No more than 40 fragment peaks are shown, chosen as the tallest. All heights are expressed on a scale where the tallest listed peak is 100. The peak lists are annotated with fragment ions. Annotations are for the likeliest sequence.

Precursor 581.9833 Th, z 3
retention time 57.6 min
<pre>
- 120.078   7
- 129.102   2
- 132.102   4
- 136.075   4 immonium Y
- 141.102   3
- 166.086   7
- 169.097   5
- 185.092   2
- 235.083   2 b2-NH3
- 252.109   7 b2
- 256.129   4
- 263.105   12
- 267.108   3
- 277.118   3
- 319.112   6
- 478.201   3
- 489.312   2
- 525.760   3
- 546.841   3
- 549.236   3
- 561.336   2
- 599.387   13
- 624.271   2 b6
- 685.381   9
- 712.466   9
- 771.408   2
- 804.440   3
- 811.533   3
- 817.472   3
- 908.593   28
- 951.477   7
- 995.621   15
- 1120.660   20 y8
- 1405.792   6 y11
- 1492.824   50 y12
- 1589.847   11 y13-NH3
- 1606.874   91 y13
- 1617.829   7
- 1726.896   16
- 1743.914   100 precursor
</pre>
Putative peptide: HNSGIDLLRTYLWR 90%
Share of listed intensity explained: 61%
Bond coverage: 4 of 13
Protein: Claudin domain-containing protein 1 (CLDND1, Q9NY35)
Species: Homo sapiens
Precursor neutral mass: 1742.928 Da

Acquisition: Sample source (organism): Homo sapiens. Sample details: strain: C1R.B*07:02; material: B-lymphoblastoid cells; genotype: transfected with HLA-B*07:02; treatment: uninfected; extract: HLA class I peptides immunopurified with W6/32 antibody; fraction: pool 7. There was no protease digestion in this experiment. MS used: Q Exactive.